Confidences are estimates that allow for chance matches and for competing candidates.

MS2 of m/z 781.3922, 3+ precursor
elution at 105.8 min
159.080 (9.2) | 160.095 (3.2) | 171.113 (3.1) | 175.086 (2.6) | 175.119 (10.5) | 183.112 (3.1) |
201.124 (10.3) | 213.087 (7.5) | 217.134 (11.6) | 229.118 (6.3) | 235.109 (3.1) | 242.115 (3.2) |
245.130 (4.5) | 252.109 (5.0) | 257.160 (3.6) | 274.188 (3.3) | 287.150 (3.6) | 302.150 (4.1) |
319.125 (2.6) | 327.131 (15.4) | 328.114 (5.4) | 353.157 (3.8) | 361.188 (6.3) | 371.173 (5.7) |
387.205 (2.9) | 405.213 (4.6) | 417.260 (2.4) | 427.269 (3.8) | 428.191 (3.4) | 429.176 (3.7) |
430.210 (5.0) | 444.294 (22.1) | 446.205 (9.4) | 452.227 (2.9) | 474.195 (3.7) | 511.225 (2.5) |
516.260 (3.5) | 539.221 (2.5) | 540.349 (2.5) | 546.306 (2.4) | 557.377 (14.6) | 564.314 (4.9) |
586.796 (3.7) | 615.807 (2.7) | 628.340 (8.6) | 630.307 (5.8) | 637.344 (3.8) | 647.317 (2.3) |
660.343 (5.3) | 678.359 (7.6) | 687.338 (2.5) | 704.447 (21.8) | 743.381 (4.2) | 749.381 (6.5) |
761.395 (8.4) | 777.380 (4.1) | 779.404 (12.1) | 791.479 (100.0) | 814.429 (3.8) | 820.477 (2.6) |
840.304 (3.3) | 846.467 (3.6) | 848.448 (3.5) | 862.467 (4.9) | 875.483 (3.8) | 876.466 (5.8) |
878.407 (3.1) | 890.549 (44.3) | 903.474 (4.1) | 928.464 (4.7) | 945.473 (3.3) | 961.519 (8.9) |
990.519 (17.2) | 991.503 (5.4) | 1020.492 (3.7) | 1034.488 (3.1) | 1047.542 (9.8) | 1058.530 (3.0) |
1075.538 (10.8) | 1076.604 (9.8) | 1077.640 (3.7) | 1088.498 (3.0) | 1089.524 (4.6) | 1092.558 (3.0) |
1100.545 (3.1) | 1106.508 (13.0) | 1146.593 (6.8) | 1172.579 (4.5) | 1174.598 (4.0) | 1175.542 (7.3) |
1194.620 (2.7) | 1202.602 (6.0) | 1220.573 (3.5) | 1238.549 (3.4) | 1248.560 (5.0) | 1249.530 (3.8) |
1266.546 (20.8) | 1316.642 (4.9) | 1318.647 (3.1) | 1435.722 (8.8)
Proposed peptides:
1. EVVVHNTPDDC[+57.0215]WVSFLGIVR: 99%
Explained intensity: 53%; Cleavages seen: 14 of 19; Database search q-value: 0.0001; Source protein: Cytochrome b5 domain-containing protein 1 (g.11296, A0A1B6FRZ1); Order not shown by the fragments: E1-V2, V3-H5, G17-I18
Labelled peaks:
y1: 175.119
y2: 274.188
y4: 444.294
y5: 557.377
y6: 704.447
y7: 791.479
y8: 890.549
b2: 229.118
b5: 564.314
b6: 678.359
b7: 779.404
b8: 876.466
b10: 1106.508
b11: 1266.546
y2-17: 257.160
y4-17: 427.269
y5-17: 540.349
b5-18: 546.306
b6-18: 660.343
b7-18: 761.395
b10-18: 1088.498
b11-17: 1249.530
b19-18^2+: 1075.538
a2: 201.124
a11: 1238.549
int LG: 171.113
int PD: 213.087
int SF: 235.109
int HN: 252.109
int PDD: 328.114
int HNT: 353.157
int SFLG: 405.213
int VHNT: 452.227

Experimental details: Recorded for this sample: organism: Cuerna striata; material: spermatostyles (pooled from several males); extract: SDS-PAGE gel slice, in-gel tryptic digest; fraction: gel slice 3. Peptides were produced with trypsin as the protease. Data were collected on Orbitrap Fusion Lumos.